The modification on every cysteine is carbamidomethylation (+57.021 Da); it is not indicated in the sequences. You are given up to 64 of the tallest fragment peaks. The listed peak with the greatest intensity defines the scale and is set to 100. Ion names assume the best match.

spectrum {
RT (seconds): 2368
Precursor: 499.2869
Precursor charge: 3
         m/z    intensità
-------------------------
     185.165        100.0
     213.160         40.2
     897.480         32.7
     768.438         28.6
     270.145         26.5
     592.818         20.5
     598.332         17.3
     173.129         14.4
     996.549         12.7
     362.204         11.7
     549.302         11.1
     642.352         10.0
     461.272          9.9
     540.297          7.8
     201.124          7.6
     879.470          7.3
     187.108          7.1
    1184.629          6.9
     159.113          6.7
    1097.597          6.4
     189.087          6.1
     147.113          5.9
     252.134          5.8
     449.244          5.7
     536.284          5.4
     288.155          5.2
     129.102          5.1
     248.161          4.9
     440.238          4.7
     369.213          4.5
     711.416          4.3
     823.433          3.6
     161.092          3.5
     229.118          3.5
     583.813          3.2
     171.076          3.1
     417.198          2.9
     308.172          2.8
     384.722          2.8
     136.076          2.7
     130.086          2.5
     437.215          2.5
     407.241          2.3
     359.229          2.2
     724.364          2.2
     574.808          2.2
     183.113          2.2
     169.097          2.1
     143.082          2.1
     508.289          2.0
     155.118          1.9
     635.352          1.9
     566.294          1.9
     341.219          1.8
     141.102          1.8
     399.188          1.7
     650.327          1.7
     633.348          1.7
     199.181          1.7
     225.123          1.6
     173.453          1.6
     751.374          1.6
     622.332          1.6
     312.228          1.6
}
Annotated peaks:
129.102 y1-H2O
130.086 y1-NH3
147.113 y1
159.113 internal VS-CO
161.092 internal ST-CO
169.097 internal VS-H2O
171.076 internal ST-H2O
173.129 internal TV-CO
183.113 internal TV-H2O
185.165 a2
187.108 internal VS
189.087 internal ST
201.124 internal TV
213.160 b2
229.118 internal VE
248.161 y2
270.145 internal VST-H2O
288.155 internal VST
308.172 internal GLH
312.228 b3
362.204 y3
384.722 y7^2
407.241 internal GLHV
417.198 internal STVE
437.215 internal EGLH
440.238 y8-H2O^2
449.244 y8^2
461.272 y4
540.297 y10-H2O^2
549.302 y10^2
583.813 y11-H2O^2
592.818 y11^2
598.332 y5
633.348 y12-H2O^2
642.352 y12^2
711.416 y6
768.438 y7
879.470 y8-H2O
897.480 y8
996.549 y9
1097.597 y10
1184.629 y11
Ranking:
  VIVSTVEGLHVNTK	firm
Calculated mass: 1494.8406 Da
Precursor error: -1.1 ppm
Intensity explained: 90%
Backbone bonds with an ion: 12 of 13
Species: Sulfurospirillum multivorans

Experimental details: The study's record names Sulfurospirillum multivorans and Sulfurospirillum cavolei NBRC 109482. Recorded for this sample: material: cells; extract: crude extract, short SDS gel cleanup. The protease used was trypsin. The spectra come from Orbitrap Fusion, and fragmentation was by HCD.